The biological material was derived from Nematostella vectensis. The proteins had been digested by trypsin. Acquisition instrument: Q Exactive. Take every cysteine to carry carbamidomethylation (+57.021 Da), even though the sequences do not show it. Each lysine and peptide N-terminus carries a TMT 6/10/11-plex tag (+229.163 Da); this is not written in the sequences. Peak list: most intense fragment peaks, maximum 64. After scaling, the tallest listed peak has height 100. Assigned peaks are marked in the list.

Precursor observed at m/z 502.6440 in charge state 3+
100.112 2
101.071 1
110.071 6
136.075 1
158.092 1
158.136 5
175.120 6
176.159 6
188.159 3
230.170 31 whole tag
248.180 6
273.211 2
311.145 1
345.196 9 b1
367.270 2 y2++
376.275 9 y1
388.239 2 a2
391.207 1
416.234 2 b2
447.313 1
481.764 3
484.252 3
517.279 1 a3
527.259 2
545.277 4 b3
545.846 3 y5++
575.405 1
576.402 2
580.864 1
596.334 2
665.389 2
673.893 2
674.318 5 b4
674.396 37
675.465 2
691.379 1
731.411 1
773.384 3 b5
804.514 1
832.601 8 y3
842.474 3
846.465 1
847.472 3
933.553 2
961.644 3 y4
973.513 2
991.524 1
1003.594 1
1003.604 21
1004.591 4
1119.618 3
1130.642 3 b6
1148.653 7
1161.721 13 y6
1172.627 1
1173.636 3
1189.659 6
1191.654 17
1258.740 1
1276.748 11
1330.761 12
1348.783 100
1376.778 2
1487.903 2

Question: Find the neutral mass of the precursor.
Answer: First m/z − 1.00728, then × 3: 1504.910 Da.

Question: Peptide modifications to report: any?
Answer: No modifications to list.

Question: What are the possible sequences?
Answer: DAEEVKK [confident]